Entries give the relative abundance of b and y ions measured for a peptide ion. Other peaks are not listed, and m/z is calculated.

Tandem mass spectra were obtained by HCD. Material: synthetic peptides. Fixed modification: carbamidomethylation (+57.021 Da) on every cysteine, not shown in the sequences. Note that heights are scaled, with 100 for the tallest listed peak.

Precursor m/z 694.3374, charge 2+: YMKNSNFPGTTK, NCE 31
503.282(100.0)[y5] 965.469(98.0)[y9]
547.285(76.0)[y10++] 1093.564(53.0)[y10]
851.426(44.0)[y8] 612.806(33.0)[y11++]
650.351(20.0)[y6] 248.160(17.0)[y2]
764.394(16.0)[y7] 147.113(12.0)[y1]
537.249(12.0)[b4] 885.392(11.0)[b7]
406.230(10.0)[y4] 295.111(9.0)[b2]
349.208(4.0)[y3] 738.324(3.0)[b6]
1224.604(3.0)[y11]

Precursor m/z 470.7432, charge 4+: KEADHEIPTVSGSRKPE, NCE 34
529.285(100.0)[y10++] 760.395(59.0)[y7]
355.659(43.0)[b6++] 859.463(26.0)[y8]
353.193(24.0)[y10+++] 480.759(22.0)[y9++]
291.138(21.0)[b5++] 673.363(21.0)[y6]
710.310(21.0)[b6] 581.268(19.0)[b5]
245.113(17.0)[y2] 960.511(17.0)[y9]
430.235(14.0)[y8++] 380.701(13.0)[y7++]
412.201(10.0)[b7++] 444.209(9.0)[b4]
585.828(8.0)[y11++] 823.394(6.0)[b7]
584.623(5.0)[y16+++] 616.341(5.0)[y5]
148.060(4.0)[y1] 479.588(4.0)[y13+++]
541.609(4.0)[y15+++] 460.727(3.0)[b8++]
511.251(3.0)[b9++] 1057.564(3.0)[y10]
337.185(2.0)[y6++] 373.208(2.0)[y3]
650.349(2.0)[y12++] 258.145(1.0)[b2]
329.182(1.0)[b3] 403.203(1.0)[b11+++]

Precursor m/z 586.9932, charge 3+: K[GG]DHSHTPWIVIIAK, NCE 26
470.305(100.0)[y8++] 410.688(58.0)[b6++]
939.603(52.0)[y8] 820.370(44.0)[b6]
658.331(22.0)[b10++] 656.471(21.0)[y6]
147.113(20.0)[y1] 520.829(15.0)[y9++]
543.386(15.0)[y5] 552.255(15.0)[b8++]
608.797(15.0)[b9++] 714.873(15.0)[b11++]
842.550(14.0)[y7] 218.150(13.0)[y2]
719.322(13.0)[b5] 360.165(11.0)[b5++]
331.234(8.0)[y3] 358.172(6.0)[b2]
444.318(6.0)[y4] 771.415(6.0)[b12++]

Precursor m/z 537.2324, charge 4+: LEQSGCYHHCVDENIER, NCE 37
175.119(100.0)[y1] 775.358(69.0)[y6]
304.162(66.0)[y2] 660.331(53.0)[y5]
243.134(49.0)[b2] 531.289(42.0)[y4]
417.246(41.0)[y3] 1034.457(41.0)[y8]
586.262(38.0)[y9++] 1171.516(32.0)[y9]
888.365(28.0)[y14++] 874.427(27.0)[y7]
844.849(15.0)[y13++] 654.791(14.0)[y10++]
371.193(11.0)[b3] 577.228(10.0)[b14+++]
458.225(7.0)[b4] 743.796(6.0)[b12++]
808.317(6.0)[b13++]

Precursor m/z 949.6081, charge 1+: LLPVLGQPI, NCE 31
229.155(100.0)[y2] 423.297(94.3)[b4]
723.440(73.6)[y7] 721.461(50.9)[b7]
324.228(37.7)[b3] 536.381(37.7)[b5]
593.402(30.2)[b6] 227.175(26.4)[b2]
836.524(22.6)[y8] 132.102(11.3)[y1]

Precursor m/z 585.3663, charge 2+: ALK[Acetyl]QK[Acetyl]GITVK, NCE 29
815.499(100.0)[y7] 147.113(66.0)[y1]
687.440(48.0)[y6] 347.229(45.0)[y3]
517.334(43.0)[y5] 246.181(25.0)[y2]
462.779(25.0)[b8++] 653.398(19.0)[b5]
924.551(19.0)[b8] 823.504(18.0)[b7]
483.293(16.0)[b4] 355.234(6.0)[b3]
1023.620(6.0)[b9]

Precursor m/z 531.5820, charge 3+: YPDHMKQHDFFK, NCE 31
715.338(100.0)[y11++] 609.298(58.0)[y9++]
147.113(39.0)[y1] 666.811(36.0)[y10++]
693.336(23.0)[y5] 441.250(20.0)[y3]
294.181(18.0)[y2] 556.277(13.0)[y4]
949.489(12.0)[y7] 540.768(11.0)[y8++]
347.171(10.0)[y5++] 576.748(9.0)[b9++]
650.282(9.0)[b10++] 723.817(9.0)[b11++]
1080.530(9.0)[y8] 821.394(8.0)[y6]
376.150(7.0)[b3] 261.123(6.0)[b2]
519.235(6.0)[b8++] 475.248(5.0)[y7++]
386.676(3.0)[b6++] 411.201(3.0)[y6++]
513.209(3.0)[b4] 644.250(3.0)[b5]
221.128(2.0)[y3++] 450.705(2.0)[b7++]

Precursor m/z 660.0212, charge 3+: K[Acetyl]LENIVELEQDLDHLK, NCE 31
640.366(100.0)[b5] 868.452(77.0)[y7]
997.495(63.0)[y8] 1239.622(49.0)[y10]
740.394(48.0)[y6] 1110.579(42.0)[y9]
739.435(28.0)[b6] 284.197(27.0)[b2]
527.282(27.0)[b4] 397.256(26.0)[y3]
847.933(25.0)[y14++] 1338.690(25.0)[y11]
625.367(22.0)[y5] 370.221(18.0)[b6++]
512.283(15.0)[y4] 555.793(15.0)[y9++]
147.113(14.0)[y1] 904.475(13.0)[y15++]
413.239(12.0)[b3] 669.849(12.0)[y11++]
434.730(11.0)[y7++] 260.197(10.0)[y2]
620.314(10.0)[y10++] 726.391(5.0)[y12++]
783.412(5.0)[y13++] 313.187(4.0)[y5++]

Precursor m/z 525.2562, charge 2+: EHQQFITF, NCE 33
267.134(100.0)[y2] 166.086(99.0)[y1]
670.294(93.0)[b5] 523.226(57.0)[b4]
783.378(38.0)[b6] 395.167(31.0)[b3]
267.109(19.0)[b2] 335.651(5.0)[b5++]
442.717(5.0)[b7++] 655.345(4.0)[y5]

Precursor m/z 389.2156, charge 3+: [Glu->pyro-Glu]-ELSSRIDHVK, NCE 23
471.262(100.0)[y8++] 427.746(24.0)[y7++]
225.123(7.0)[b2] 147.113(5.0)[y1]
384.230(5.0)[y6++] 246.181(3.0)[y2]
312.155(3.0)[b3] 460.733(3.0)[b8++]
498.267(3.0)[y4] 555.289(3.0)[b5]
192.124(2.0)[y3++] 527.804(2.0)[y9++]
611.351(1.0)[y5] 783.400(1.0)[b7]